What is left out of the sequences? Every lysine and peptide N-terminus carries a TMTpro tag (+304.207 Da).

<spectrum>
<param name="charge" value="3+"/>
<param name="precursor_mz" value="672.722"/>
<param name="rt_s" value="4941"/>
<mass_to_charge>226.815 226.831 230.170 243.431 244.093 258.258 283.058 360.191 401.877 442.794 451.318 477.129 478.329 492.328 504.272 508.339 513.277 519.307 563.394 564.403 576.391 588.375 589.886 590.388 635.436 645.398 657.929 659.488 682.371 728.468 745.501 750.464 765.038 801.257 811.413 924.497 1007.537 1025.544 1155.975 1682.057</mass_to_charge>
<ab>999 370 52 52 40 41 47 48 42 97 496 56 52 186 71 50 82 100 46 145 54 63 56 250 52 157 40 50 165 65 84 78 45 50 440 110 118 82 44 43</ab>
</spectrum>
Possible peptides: {"DVYEITLQDAIK": "firm, 99%"}
PTMs: only the fixed ones | Monoisotopic mass: 2015.1436 Da | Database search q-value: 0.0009 | Observed mass: 2015.144 Da | Residues the ladder does not order: D1-V2, L7-Q8
Fragment annotation:
* 451.32 = y1
* 519.31 = b2
* 564.40 = y2
* 635.44 = y3
* 682.37 = b3
* 750.46 = y4
* 811.41 = b4
* 924.50 = b5
* 1007.54 = b6-H2O
* 1025.54 = b6

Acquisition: Digestion was done with trypsin. Note that the instrument was Orbitrap Fusion Lumos.